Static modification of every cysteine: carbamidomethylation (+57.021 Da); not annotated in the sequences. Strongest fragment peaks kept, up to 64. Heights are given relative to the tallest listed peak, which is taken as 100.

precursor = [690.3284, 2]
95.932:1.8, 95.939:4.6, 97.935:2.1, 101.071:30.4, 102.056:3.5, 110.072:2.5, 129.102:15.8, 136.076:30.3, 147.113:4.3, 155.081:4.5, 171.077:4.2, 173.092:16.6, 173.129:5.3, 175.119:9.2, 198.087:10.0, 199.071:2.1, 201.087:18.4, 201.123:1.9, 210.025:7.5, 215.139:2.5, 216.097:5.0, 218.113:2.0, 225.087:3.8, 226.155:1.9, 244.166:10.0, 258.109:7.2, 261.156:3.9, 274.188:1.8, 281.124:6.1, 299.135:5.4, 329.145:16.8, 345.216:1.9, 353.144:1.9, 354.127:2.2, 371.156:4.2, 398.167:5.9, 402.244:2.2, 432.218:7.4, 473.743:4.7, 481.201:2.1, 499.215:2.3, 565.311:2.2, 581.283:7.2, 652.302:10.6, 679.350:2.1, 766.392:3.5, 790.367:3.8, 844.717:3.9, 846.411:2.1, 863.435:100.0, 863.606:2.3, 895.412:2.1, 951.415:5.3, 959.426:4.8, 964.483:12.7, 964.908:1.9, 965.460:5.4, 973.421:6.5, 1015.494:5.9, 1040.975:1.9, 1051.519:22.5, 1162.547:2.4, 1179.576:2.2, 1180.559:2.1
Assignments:
- 175.119: y1
- 402.244: y3
- 565.311: y4
- 679.350: y5
- 766.392: y6
- 863.435: y7
- 432.218: y7++
- 964.483: y8
- 1051.519: y9
- 1179.576: y10
- 201.087: b2
- 329.145: b3
- 846.411: y7-NH3
- 473.743: y8-H2O++
- 1162.547: y10-NH3
- 581.283: y10-H2O++
- 398.167: b4-H2O
- 499.215: b5-H2O
- 173.092: a2
- 198.087: internal-QS-H2O
- 216.097: internal-QS
- 258.109: internal-EQ
- 281.124: internal-PSN-H2O
- 299.135: internal-PSN
- 101.071: immonium Q
- 102.056: immonium E
- 136.076: immonium Y
Leading candidate: AEQSTPSNYNLR [99%]
Mods: none; Precursor mass error: -4.0 ppm; Explained intensity: 69%; Bond coverage: 9 of 11; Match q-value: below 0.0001; Source protein: Non-canonical purine NTP phosphatase/PRRC1 domain-containing protein (NEMVEDRAFT_v1g112761, A7SBY1); Protein positions: 158-169; Protein's organism: Nematostella vectensis; Neutral mass: 1378.642 Da

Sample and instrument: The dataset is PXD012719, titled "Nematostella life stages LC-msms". Organism: Nematostella vectensis. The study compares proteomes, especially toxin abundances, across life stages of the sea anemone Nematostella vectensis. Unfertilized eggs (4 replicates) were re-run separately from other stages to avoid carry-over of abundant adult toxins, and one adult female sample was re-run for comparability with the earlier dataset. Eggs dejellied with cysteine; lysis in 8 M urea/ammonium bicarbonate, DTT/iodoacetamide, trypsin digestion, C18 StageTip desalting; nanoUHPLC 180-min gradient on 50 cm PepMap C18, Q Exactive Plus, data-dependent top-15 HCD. Protease used: trypsin. Fragmentation type: HCD.